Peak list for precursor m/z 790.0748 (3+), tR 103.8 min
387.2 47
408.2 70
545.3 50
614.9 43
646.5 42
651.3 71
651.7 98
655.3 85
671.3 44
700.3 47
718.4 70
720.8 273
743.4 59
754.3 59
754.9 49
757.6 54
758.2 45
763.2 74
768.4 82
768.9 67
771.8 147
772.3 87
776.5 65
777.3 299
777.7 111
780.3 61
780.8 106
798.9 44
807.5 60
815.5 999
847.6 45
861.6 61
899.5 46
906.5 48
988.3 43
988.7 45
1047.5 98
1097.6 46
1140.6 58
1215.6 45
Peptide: VLEEALKDELDQGLPDSEVLR [90%]
Elemental formula: C102H170N26O38 | Monoisotopic mass: 2367.2169 Da | Error: -6.1 ppm | Backbone bonds with an ion: 8 of 20 | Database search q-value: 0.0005 | Order not fixed by the main ion series: V1-L6, K7-E9, D11-G13, D16-E18, V19-L20
Ion assignments: {"y3": 387.2, "y11^2": 614.9, "b6": 655.3, "y12^2": 671.3, "y6-H2O": 700.3, "y6": 718.4, "b13^2": 720.8, "b14-H2O^2": 768.4, "b14^2": 777.3, "y7": 815.5, "b20^2": 1097.6, "b10": 1140.6}

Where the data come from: The sample was obtained from Prymnesium parvum. Conditions of this sample: strain: 12B1; material: lyophilized cell pellet; extract: tryptic peptides (urea/SDS lysate). Digestion of the proteins employed trypsin. Spectra were acquired by CID fragmentation; the instrument was Orbitrap Fusion. Expect fragment mass errors of up to 0.5 m/z.